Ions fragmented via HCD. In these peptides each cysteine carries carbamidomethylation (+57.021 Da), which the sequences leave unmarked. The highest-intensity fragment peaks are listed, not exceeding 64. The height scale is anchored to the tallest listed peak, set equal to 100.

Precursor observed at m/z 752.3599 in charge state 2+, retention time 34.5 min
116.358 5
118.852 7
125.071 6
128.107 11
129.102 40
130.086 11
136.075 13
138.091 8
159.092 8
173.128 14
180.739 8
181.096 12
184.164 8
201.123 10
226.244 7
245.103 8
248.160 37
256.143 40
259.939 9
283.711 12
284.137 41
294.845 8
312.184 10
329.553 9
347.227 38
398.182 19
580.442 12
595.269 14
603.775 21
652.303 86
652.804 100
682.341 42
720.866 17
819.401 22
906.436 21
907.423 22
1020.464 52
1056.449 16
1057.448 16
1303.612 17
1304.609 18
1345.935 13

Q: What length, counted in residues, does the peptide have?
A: Number of residues: 13.

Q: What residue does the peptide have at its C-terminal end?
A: K = lysine.

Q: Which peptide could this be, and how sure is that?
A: VTPWNSHGYDVTK 99%

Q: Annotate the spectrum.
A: 248.160: y2, 347.227: y3, 682.341: y6, 819.401: y7, 906.436: y8, 1020.464: y9, 603.775: y10++, 1303.612: y11, 652.303: y11++, 201.123: b2, 129.102: y1-H2O, 130.086: y1-NH3, 595.269: y10-NH3++, 173.128: a2, 256.143: internal PW-CO, 284.137: internal PW, 398.182: internal PWN, 136.075: immonium Y, 159.092: immonium W, 652.804: y11++ isotope, 1304.609: y11 isotope

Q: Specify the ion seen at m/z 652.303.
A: Peak m/z 652.303 -> y11++: the last 11 residues (PWNSHGYDVTK), charge 2+.

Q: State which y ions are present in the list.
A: y2, y3, y6, y7, y8, y9, y10 and y11.